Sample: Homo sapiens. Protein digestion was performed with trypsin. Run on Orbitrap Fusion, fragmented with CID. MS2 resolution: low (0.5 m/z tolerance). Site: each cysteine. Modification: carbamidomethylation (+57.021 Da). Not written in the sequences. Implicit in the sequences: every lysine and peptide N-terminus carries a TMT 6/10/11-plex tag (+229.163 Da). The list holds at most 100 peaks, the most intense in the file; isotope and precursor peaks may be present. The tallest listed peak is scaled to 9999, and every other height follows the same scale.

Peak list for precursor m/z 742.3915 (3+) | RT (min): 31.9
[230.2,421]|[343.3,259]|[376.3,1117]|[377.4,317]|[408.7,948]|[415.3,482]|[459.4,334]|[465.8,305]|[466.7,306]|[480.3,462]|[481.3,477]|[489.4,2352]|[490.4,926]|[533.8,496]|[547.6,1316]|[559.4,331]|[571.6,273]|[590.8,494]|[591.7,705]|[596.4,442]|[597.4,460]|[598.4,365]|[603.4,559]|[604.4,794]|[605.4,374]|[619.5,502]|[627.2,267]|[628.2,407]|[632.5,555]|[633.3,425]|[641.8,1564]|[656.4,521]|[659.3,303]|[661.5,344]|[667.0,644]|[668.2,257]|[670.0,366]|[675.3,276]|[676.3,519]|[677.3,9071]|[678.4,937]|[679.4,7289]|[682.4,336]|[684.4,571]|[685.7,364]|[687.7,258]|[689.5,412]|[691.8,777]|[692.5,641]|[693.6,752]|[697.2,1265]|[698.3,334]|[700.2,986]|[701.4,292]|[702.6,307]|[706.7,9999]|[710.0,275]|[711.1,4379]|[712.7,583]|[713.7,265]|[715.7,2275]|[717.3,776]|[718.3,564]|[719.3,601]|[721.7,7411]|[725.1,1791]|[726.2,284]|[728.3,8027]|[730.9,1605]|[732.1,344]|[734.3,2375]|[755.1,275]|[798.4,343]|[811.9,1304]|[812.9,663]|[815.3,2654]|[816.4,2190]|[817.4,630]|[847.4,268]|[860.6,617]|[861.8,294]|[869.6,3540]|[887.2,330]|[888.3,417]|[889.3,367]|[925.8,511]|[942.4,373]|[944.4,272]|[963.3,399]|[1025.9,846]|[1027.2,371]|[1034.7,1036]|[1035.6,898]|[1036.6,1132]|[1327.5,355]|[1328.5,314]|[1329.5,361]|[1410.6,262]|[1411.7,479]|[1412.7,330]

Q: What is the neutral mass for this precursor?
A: A neutral mass of 2224.153 Da follows from (m/z − 1.00728) × 3.

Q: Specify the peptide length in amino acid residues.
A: 20 residues.

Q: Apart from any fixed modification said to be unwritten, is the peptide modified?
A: No, none.

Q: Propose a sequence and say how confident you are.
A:
  LYRPGGGPGGPGGGGQRHYR (confidence 98%)

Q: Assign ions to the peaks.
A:
- y18^2, 860.6
- b1, 343.3
- b19^2, 1025.9
- b5^2 or y6^2, 408.7
- y16^2 or b15^2, 734.3

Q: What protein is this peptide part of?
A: Echinoderm microtubule-associated protein-like 3 (EML3, Q32P44), residues 283 to 302.